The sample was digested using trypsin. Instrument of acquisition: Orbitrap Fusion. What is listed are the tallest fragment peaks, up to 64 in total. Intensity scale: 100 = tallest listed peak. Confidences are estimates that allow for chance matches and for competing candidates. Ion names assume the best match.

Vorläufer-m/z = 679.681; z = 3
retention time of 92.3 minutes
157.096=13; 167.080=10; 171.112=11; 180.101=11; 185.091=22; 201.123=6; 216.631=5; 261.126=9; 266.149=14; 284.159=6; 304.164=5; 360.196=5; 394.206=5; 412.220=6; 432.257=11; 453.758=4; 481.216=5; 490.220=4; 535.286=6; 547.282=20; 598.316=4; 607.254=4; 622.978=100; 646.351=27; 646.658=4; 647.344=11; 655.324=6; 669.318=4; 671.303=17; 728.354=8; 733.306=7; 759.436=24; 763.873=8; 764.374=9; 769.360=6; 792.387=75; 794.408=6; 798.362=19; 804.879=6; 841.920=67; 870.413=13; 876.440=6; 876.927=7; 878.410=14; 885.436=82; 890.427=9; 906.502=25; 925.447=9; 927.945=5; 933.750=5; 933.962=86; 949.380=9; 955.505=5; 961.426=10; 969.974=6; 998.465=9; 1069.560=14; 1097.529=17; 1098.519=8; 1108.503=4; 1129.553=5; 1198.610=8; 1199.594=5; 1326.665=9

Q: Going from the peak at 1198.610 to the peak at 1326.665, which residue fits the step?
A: The step is 128.055; glutamine (Q) has residue mass 128.059 and matches it.

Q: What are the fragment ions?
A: 432.26 [y(3) +REK], 216.63 [y(3) 2+], 547.28 [y(4) +D], 646.35 [y(5) +V], 759.44 [y(6) +L], 906.50 [y(7) +F], 453.76 [y(7) 2+], 1069.56 [y(8) +Y], 535.29 [y(8) 2+], 1198.61 [y(9) +E], 1326.67 [y(10) +Q], 728.35 [y(11) 2+ +E], 763.87 [y(12) 2+ +A], 792.39 [y(13) 2+ +G], 841.92 [y(14) 2+ +V], 885.44 [y(15) 2+ +S], 933.96 [y(16) 2+ +P], 622.98 [y(16) 3+], 646.66 [y(17) 3+ +A], 171.11 [b(2) +VA], 655.32 [y(10)-NH3 2+], 876.44 [y(15)-H2O 2+], 876.93 [y(15)-NH3 2+], 925.45 [y(16)-NH3 2+], 157.10 [int. VG], 167.08 [int. PS-H2O], 185.09 [int. PS], 266.15 [int. PSV-H2O], 284.16 [int. PSV], 412.22 [int. PSVGA], 764.37 [y(12) 2+ 13C]

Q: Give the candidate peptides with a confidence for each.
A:
  VAPSVGAEQEYFLVDREK: very strong, 99%